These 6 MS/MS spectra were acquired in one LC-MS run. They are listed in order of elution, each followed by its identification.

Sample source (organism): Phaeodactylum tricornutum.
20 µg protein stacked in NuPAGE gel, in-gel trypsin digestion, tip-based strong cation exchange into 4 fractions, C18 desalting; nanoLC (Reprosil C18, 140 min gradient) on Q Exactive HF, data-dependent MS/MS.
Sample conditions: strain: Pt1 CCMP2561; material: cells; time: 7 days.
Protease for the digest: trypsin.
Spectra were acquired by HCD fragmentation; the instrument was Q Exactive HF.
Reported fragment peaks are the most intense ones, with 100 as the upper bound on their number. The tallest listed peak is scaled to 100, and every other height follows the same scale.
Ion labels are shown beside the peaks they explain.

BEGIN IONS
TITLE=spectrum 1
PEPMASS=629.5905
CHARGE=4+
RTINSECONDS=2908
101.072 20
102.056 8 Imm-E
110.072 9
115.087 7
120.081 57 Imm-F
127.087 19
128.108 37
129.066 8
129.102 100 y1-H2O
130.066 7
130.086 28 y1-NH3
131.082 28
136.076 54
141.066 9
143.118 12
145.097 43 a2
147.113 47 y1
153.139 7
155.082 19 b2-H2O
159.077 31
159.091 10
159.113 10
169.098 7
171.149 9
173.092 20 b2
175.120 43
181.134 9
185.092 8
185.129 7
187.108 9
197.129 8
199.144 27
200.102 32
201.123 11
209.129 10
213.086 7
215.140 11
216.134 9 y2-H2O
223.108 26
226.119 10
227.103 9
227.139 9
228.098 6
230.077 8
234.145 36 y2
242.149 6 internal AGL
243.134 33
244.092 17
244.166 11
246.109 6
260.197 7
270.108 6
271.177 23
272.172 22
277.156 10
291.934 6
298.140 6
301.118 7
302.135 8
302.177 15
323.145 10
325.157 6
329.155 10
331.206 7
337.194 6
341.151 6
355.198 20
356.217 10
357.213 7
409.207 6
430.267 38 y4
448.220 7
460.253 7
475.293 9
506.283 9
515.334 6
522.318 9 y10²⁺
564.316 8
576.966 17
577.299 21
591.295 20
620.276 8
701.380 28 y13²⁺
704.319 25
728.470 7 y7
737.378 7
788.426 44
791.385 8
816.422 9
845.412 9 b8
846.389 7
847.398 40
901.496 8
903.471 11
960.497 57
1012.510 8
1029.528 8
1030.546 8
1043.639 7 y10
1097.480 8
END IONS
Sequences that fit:
1. TASENKDVVAVKDDPFAGLKPVSK [90%]
Modified residues: none; Formula: C111H183N29O37; Mass error: -0.0 ppm; Intensity explained: 29%; Bonds covered: 8 of 23; Protein match: Lipoprotein, type 6 (PHATRDRAFT_54971, B7G935); Precursor neutral mass: 2514.333 Da

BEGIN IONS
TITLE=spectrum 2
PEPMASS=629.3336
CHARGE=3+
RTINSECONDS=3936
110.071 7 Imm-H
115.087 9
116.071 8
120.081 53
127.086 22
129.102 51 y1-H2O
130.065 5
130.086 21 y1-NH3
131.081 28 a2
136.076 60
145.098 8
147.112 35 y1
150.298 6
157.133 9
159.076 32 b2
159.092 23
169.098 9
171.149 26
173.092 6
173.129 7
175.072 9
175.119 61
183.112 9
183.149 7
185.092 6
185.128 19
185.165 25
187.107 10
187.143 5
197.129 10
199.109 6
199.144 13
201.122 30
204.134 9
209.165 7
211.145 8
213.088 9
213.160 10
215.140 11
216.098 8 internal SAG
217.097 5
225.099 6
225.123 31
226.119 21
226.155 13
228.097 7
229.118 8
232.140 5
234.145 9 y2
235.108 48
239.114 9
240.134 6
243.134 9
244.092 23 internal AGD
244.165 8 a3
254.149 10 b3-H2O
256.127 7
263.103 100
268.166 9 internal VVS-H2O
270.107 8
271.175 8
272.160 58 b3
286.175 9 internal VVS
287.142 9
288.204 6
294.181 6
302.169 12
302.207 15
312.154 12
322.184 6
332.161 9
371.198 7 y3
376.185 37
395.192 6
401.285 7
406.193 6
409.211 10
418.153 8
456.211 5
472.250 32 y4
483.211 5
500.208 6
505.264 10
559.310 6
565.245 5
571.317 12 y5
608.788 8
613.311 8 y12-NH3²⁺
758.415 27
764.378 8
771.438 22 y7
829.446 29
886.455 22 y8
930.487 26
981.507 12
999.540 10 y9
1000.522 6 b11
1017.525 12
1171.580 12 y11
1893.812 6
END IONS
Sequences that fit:
1. SAIVVSSAGDLDSIVTHSK [99%]
Modified residues: none; Formula: C80H136N22O30; Mass error: -0.2 ppm; Intensity explained: 28%; Bonds covered: 11 of 18; Protein match: Uncharacterized protein (PHATRDRAFT_48404, B7G707); Precursor neutral mass: 1884.979 Da

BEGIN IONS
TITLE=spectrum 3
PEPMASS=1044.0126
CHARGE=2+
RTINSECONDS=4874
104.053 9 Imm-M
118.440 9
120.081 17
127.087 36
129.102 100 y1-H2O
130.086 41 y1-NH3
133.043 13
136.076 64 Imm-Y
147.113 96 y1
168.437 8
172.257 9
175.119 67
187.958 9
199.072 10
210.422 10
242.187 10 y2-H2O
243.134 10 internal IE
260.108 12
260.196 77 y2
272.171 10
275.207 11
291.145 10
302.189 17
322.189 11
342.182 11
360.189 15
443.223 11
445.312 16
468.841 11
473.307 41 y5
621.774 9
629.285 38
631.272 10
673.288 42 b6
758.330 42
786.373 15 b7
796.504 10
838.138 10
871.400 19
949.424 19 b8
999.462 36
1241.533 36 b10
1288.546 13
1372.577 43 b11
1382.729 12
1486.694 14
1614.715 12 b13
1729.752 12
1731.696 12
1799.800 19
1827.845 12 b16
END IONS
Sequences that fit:
1. TREGNDLYYEMIEGGVIK [90%]
Modified residues: none; Formula: C91H143N23O31S; Mass error: +3.1 ppm; Intensity explained: 52%; Bonds covered: 8 of 17; Protein match: ATP synthase subunit beta (atpB, B7FS46); Precursor neutral mass: 2086.011 Da

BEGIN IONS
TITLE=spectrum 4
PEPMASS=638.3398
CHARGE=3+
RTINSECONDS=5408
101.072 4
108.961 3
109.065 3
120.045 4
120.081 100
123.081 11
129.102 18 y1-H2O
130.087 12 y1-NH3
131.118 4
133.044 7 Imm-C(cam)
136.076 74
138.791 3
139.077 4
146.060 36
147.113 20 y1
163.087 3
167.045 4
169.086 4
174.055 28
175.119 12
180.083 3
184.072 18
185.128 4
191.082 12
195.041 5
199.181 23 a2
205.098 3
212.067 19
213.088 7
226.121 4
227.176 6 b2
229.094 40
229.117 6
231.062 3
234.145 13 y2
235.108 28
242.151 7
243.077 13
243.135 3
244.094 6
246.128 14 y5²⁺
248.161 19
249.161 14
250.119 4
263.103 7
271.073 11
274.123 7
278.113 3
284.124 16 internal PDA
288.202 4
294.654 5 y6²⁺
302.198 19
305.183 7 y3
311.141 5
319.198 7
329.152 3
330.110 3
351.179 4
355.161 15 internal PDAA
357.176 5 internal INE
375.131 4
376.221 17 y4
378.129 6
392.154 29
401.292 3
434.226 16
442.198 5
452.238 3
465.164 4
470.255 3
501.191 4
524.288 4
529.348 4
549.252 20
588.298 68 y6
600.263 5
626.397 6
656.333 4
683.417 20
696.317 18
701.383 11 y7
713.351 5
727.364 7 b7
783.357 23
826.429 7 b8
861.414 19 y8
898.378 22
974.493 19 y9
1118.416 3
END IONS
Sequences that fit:
1. LINEADAVILC(cam)LPDAASK [99%]
Modified residues: carbamidomethylation on C11; Formula: C83H141N21O28S; Mass error: +0.0 ppm; Intensity explained: 28%; Bonds covered: 12 of 17; Protein match: Semialdehyde dehydrogenase NAD-binding domain-containing protein (PHATR_36913, B5Y408); Precursor neutral mass: 1911.998 Da

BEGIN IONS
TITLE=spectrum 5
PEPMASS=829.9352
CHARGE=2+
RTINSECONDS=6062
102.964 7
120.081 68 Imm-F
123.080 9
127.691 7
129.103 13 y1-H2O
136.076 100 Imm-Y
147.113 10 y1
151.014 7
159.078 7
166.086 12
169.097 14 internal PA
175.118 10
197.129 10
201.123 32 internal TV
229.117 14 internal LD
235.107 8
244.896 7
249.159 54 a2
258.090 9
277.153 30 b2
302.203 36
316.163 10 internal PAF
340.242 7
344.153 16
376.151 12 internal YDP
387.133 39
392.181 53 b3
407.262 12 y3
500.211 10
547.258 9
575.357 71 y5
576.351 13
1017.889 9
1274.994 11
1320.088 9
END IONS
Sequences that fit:
1. YLDITTVYDPAFLK [90%]
Modified residues: none; Formula: C80H119N15O23; Mass error: -2.7 ppm; Intensity explained: 66%; Bonds covered: 5 of 13; Protein match: Uncharacterized protein (PTTT1_LOCUS43902, A0A8J9SF46); Precursor neutral mass: 1657.856 Da

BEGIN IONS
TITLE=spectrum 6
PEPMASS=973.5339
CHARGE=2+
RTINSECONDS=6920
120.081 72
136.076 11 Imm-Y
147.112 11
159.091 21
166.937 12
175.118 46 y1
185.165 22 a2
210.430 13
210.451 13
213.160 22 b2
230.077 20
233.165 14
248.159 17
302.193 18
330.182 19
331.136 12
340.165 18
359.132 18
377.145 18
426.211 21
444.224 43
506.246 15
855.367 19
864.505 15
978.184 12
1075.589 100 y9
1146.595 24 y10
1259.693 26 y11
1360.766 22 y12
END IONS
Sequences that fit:
1. VITNSATLAPDILAYLDR [90%]
Modified residues: none; Formula: C87H144N22O28; Mass error: +0.6 ppm; Intensity explained: 39%; Bonds covered: 6 of 17; Protein match: Uncharacterized protein (PHATRDRAFT_45653, B7FYE8); Precursor neutral mass: 1945.053 Da